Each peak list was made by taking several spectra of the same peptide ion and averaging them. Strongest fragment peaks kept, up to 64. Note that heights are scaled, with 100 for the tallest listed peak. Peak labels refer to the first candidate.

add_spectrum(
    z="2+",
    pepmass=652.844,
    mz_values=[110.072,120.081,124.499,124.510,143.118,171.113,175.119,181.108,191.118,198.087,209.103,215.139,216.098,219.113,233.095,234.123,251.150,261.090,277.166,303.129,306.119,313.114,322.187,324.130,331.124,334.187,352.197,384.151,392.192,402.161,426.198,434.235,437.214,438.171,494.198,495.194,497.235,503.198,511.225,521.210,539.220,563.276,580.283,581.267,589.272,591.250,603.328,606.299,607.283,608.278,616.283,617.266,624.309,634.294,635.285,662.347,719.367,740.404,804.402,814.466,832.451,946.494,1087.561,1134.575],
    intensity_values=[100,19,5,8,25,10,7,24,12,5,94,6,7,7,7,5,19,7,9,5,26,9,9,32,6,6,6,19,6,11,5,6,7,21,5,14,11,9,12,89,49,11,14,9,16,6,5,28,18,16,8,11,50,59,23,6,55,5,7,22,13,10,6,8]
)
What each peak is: 175.119 is y1, 434.235 is y4, 563.276 is y5, 662.347 is y6, 719.367 is y7, 832.451 is y8, 946.494 is y9, 1134.575 is y11, 171.113 is b2, 143.118 is a2
Match: GISTNIGVESTAR (almost certain)
Modified residues: none
Bonds covered: 8 of 12
Residues the ladder does not order: G1-I2, S3-T4, S10-A12

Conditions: Derived from Escherichia coli. Fragmentation: HCD.